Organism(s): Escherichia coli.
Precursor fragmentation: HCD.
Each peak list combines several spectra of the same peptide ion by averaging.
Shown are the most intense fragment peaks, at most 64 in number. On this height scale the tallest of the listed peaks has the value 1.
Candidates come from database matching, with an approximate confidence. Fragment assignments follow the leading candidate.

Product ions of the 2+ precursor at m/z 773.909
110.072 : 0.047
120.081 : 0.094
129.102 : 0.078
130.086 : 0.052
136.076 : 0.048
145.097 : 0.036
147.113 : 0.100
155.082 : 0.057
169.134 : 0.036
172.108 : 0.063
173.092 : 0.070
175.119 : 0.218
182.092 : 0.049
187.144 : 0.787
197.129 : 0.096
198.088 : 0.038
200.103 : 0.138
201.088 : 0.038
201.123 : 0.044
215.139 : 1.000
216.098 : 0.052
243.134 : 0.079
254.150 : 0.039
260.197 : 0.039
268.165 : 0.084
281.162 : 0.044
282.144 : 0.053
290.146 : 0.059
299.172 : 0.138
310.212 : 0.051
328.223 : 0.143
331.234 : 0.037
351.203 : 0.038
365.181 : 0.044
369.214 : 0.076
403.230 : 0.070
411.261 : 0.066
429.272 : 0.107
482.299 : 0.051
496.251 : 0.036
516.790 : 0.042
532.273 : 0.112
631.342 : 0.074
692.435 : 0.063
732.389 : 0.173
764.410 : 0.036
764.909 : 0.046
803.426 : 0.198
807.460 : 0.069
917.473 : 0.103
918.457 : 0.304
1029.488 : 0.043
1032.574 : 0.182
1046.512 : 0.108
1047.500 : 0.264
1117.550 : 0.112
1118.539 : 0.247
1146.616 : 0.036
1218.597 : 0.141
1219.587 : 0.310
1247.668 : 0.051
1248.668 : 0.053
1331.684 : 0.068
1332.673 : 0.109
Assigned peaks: 147.113 is y1 +K, 260.197 is y2 +I, 331.234 is y3 +A, 692.435 is y6 +TLF, 807.460 is y7 +N[Deamidated], 1032.574 is y9 +PQ, 516.790 is y9^2, 200.103 is b2 +QA, 299.172 is b3 +V, 129.102 is y1-18, 130.086 is y1-17, 182.092 is b2-18, 281.162 is b3-18, 282.144 is b3-17, 172.108 is a2, 764.909 is precursor-18^2, 120.081 is imm F
Peptide: QAVTN[Deamidated]PQN[Deamidated]TLFAIK [99%]
Theoretical neutral mass: 1545.8039 Da
Intensity explained: 18%
Protein match: Chaperone protein DnaK (dnaK, P0A6Y8)
Position in protein: 57-70
Organism: Escherichia coli